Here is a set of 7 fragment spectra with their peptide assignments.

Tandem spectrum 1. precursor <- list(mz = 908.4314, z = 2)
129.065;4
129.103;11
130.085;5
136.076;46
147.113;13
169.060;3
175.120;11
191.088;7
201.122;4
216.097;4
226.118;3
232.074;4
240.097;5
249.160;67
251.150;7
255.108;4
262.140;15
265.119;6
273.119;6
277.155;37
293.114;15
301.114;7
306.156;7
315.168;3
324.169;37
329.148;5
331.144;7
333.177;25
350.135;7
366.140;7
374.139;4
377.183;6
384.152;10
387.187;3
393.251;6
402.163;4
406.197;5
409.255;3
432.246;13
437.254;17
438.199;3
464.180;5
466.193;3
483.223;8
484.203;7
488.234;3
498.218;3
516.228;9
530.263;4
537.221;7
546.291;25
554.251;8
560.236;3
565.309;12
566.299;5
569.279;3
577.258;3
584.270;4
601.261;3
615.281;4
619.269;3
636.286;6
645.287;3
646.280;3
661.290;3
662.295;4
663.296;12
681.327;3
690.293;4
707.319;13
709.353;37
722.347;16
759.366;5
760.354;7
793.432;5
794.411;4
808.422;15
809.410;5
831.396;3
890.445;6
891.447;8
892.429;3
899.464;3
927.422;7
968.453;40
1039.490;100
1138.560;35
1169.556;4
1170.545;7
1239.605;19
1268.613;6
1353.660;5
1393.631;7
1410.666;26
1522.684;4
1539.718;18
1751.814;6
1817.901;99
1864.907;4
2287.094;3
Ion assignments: 147.113 y1; 262.140 y2; 333.177 y3; 432.246 y4; 546.291 y5; 709.353 y6; 808.422 y7; 968.453 y8; 1039.490 y9; 1138.560 y10; 1239.605 y11; 1353.660 y12; 1410.666 y13; 1539.718 y14; 277.155 b2; 406.197 b3; 577.258 b5; 129.103 y1-H2O; 130.085 y1-NH3; 315.168 y3-H2O; 1522.684 y14-NH3; 560.236 b5-NH3; 661.290 b6-NH3; 759.366 b7-H2O; 760.354 b7-NH3; 831.396 b8-NH3; 249.160 a2; 201.122 TV internal; 216.097 NT internal; 232.074 AC[Carbamidomethyl] internal; 255.108 GNT-H2O internal; 265.119 YE-CO internal; 273.119 GNT internal; 293.114 YE internal; 301.114 EGN internal; 331.144 VAC[Carbamidomethyl] internal; 350.135 YEG internal; 377.183 VYN internal; 402.163 EGNT internal; 464.180 YEGN internal; 136.076 Imm-Y
Sequence: IYEGNTVAC[Carbamidomethyl]VYNVADK
Conf.: almost certain, 99%
Mass error: -1.5 ppm
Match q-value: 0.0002
Stretches of unproven order: I1-Y2

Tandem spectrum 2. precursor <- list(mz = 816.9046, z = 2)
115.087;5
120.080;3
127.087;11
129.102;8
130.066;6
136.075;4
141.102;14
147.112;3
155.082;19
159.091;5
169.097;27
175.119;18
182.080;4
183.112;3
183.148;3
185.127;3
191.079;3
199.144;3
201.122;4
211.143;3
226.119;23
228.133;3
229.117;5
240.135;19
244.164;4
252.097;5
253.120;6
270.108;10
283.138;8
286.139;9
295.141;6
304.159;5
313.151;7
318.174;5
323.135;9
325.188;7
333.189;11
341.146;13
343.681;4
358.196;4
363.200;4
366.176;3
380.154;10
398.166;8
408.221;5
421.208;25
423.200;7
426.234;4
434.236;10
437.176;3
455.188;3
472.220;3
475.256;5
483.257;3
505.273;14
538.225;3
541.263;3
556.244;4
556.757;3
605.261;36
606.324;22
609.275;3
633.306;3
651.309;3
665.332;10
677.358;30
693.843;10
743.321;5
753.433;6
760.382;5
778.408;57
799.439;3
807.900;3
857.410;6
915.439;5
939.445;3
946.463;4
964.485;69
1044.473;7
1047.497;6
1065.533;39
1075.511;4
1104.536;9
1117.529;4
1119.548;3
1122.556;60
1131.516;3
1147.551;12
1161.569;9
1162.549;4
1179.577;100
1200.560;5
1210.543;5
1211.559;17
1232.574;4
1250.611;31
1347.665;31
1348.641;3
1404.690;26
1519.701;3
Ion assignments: 175.119 y1; 333.189 y3; 434.236 y4; 505.273 y5; 606.324 y6; 677.358 y7; 778.408 y8; 964.485 y9; 1065.533 y10; 1122.556 y11; 1179.577 y12; 1250.611 y13; 1347.665 y14; 1404.690 y15; 1519.701 y16; 229.117 b2; 286.139 b3; 1104.536 y11-H2O; 1161.569 y12-H2O; 1162.549 y12-NH3; 665.332 y14-H2O++; 693.843 y15-H2O++; 651.309 b8-H2O; 201.122 a2; 807.900 prec-H2O++; 127.087 GP-CO internal; 141.102 PA-CO internal; 155.082 GP internal; 169.097 PA internal; 226.119 GPA internal; 270.108 DGP internal; 283.138 GPAG internal; 341.146 DGPA internal; 159.091 Imm-W
Sequence: IDGPAGGTWTATATGTR
Conf.: almost certain, 99%
Mass error: +2.6 ppm
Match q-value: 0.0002
Stretches of unproven order: G15-T16

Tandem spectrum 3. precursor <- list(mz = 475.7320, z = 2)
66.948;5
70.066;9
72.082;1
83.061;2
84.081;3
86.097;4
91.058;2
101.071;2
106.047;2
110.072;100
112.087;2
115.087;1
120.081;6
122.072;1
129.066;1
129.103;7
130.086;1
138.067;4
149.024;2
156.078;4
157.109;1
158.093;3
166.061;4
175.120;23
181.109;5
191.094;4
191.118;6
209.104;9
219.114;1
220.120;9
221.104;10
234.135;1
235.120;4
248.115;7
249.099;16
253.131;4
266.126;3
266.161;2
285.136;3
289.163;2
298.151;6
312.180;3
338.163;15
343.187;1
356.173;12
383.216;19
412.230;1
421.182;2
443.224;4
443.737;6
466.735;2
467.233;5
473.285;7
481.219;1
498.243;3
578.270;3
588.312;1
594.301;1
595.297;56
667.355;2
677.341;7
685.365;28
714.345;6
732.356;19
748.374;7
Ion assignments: 175.120 y1; 312.180 y2; 383.216 y3; 498.243 y4; 595.297 y5; 298.151 y5++; 732.356 y6; 219.114 b2; 356.173 b3; 157.109 y1-H2O; 158.093 y1-NH3; 481.219 y4-NH3; 578.270 y5-NH3; 714.345 y6-H2O; 338.163 b3-H2O; 191.118 a2; 181.109 AH-CO internal; 209.104 AH internal; 235.120 HP internal; 285.136 FH internal; 421.182 HPDA internal; 70.066 Imm-P; 110.072 Imm-H; 112.087 Imm-R-NH3; 120.081 Imm-F
Sequence: AFHPDAHR
Conf.: almost certain, 99%
Mass error: -2.5 ppm
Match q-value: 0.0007
Stretches of unproven order: A1-F2

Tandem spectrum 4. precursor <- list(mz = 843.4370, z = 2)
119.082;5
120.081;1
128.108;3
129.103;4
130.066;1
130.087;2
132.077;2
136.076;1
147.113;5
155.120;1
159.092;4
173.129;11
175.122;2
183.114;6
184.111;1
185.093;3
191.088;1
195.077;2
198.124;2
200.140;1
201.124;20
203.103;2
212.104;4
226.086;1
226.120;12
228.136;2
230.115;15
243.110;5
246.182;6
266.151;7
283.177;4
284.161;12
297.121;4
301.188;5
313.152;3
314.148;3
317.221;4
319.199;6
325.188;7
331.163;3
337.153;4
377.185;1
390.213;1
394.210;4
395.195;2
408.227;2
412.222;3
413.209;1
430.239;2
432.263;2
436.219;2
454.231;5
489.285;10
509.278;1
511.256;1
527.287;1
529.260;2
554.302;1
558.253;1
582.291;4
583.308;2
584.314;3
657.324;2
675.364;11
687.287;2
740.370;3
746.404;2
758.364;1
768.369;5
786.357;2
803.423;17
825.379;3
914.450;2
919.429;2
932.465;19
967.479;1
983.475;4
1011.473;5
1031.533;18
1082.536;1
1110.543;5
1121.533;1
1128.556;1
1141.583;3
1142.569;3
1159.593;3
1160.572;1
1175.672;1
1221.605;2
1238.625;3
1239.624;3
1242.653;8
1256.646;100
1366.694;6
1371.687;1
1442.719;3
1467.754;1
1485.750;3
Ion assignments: 147.113 y1; 246.182 y2; 432.263 y3; 489.285 y4; 675.364 y5; 746.404 y6; 803.423 y7; 932.465 y8; 1031.533 y9; 1159.593 y10; 1256.646 y11; 1485.750 y13; 201.124 b2; 527.287 b5; 129.103 y1-H2O; 130.087 y1-NH3; 914.450 y8-H2O; 1141.583 y10-H2O; 1142.569 y10-NH3; 1238.625 y11-H2O; 1239.624 y11-NH3; 1366.694 y12-H2O; 1467.754 y13-H2O; 183.114 b2-H2O; 284.161 b3-H2O; 412.222 b4-H2O; 413.209 b4-NH3; 509.278 b5-H2O; 173.129 a2; 185.093 TT-H2O internal; 198.124 QP-CO internal; 200.140 QV-CO internal; 203.103 TT internal; 212.104 TQ-H2O internal; 226.120 QP internal; 228.136 QV internal; 230.115 TQ internal; 313.152 TTQ-H2O internal; 325.188 PQV internal; 331.163 TTQ internal; 454.231 PQVE internal; 511.256 PQVEG internal; 529.260 WGWV internal; 582.291 PQVEGA internal; 159.092 Imm-W
Sequence: VTTQPQVEGAWGWVK
Conf.: almost certain, 99%
Mass error: +1.3 ppm
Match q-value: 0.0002
Stretches of unproven order: V1-T2, T3-Q4

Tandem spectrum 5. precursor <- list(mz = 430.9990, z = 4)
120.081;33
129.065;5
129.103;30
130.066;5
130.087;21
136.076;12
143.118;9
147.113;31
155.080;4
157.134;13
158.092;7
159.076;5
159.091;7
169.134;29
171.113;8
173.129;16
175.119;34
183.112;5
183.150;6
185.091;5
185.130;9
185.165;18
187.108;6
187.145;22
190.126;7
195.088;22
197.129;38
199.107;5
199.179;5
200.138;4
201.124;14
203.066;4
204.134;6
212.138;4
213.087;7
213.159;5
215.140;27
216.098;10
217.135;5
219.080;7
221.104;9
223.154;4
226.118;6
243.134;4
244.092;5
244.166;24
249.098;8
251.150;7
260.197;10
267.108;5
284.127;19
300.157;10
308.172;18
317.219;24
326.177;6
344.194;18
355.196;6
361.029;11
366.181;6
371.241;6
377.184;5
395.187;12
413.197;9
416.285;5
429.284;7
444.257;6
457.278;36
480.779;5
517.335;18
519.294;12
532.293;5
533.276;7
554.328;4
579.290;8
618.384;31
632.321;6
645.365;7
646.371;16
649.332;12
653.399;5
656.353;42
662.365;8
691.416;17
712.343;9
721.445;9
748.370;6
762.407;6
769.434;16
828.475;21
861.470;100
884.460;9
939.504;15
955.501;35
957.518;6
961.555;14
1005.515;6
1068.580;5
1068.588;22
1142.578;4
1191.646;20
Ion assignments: 147.113 y1; 244.166 y2; 519.294 y4; 656.353 y5; 769.434 y6; 884.460 y7; 955.501 y8; 1068.580 y9; 344.194 b3; 457.278 b4; 554.328 b5; 653.399 b6; 129.103 y1-H2O; 130.087 y1-NH3; 355.196 y3-NH3; 199.107 b2-NH3; 429.284 a4; 300.157 IAD internal; 366.181 DIH internal; 413.197 HFQ internal; 120.081 Imm-F
Sequence: KSQIPVIADIHFQPK
Conf.: almost certain, 99%
Mass error: -0.2 ppm
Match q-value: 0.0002
Stretches of unproven order: K1-Q3, F12-Q13

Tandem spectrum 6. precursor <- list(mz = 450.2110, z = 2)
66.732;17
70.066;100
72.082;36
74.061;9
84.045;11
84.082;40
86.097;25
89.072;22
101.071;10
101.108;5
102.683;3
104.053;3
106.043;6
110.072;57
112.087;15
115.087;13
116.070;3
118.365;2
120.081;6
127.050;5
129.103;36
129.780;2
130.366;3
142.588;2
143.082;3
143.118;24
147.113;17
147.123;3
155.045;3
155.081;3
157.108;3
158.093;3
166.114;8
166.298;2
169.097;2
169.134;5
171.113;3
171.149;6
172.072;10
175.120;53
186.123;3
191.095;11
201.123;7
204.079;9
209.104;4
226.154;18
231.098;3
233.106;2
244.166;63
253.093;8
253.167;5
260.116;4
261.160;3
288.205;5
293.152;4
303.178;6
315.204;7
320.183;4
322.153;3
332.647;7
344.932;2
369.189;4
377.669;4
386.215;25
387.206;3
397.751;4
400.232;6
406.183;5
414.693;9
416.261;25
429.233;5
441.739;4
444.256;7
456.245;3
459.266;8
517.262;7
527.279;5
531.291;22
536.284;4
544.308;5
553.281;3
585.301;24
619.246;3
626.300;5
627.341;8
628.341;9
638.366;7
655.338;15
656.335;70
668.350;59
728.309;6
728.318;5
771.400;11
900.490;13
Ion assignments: 175.120 y1; 303.178 y3; 416.261 y4; 531.291 y5; 668.350 y6; 414.693 y7++; 157.108 y1-H2O; 158.093 y1-NH3; 406.183 y7-NH3++; 204.079 a2; 86.097 Imm-L/I; 110.072 Imm-H; 112.087 Imm-R-NH3
Sequence: AC[Carbamidomethyl]HDLGAR
Conf.: almost certain, 99%
Mass error: -0.5 ppm
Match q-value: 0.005
Stretches of unproven order: G6-A7

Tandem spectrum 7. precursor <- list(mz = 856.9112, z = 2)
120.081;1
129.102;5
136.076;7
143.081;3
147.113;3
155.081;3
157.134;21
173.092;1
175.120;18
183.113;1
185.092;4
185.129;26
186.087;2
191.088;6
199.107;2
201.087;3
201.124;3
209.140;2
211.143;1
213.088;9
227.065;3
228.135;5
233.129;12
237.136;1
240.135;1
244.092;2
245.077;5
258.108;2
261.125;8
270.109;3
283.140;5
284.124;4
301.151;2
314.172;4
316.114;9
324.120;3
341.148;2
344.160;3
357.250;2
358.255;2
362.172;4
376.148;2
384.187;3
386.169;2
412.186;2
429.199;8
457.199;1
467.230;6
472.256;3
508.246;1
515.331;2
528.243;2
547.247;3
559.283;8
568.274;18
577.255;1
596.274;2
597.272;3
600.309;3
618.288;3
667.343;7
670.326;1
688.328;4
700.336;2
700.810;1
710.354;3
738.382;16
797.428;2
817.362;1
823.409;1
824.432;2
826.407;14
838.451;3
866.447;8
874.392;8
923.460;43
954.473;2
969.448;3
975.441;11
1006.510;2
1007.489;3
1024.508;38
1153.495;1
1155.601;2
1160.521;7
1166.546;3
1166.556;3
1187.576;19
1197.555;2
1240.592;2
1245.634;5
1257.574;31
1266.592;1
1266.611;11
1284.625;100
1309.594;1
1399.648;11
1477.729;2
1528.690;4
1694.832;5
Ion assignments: 175.120 y1; 467.230 y3; 568.274 y4; 667.343 y5; 738.382 y6; 866.447 y7; 923.460 y8; 1024.508 y9; 1187.576 y10; 1284.625 y11; 1399.648 y12; 700.336 y12++; 1528.690 y13; 185.129 b2; 314.172 b3; 429.199 b4; 975.441 b9; 1007.489 y9-NH3; 1266.611 y11-H2O; 508.246 b5-H2O; 157.134 a2; 173.092 AE-CO internal; 183.113 VT-H2O internal; 185.092 DP-CO internal; 186.087 GQ internal; 201.087 AE internal; 201.124 VT internal; 213.088 DP internal; 227.065 ED-H2O internal; 233.129 PY-CO internal; 245.077 ED internal; 261.125 PY internal; 316.114 AED internal; 344.160 PYT-H2O internal; 362.172 PYT internal; 376.148 DPY internal; 618.288 PYTGQA internal; 136.076 Imm-Y
Sequence: LAEDPYTGQAVTYER
Conf.: almost certain, 99%
Mass error: +1.5 ppm
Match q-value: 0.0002
Stretches of unproven order: L1-A2, Y13-E14

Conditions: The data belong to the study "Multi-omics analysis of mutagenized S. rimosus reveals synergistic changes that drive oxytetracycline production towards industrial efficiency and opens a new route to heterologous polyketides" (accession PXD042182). Taxon: Streptomyces rimosus subsp. rimosus. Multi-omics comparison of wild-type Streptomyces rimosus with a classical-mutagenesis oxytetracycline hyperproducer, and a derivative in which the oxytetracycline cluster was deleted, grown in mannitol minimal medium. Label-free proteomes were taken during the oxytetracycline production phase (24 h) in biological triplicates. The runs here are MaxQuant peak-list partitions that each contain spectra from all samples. Digestion was done with trypsin. Analysis was carried out on Q Exactive HF. Where isotope peaks gave a fragment's charge, it was converted to its singly charged m/z.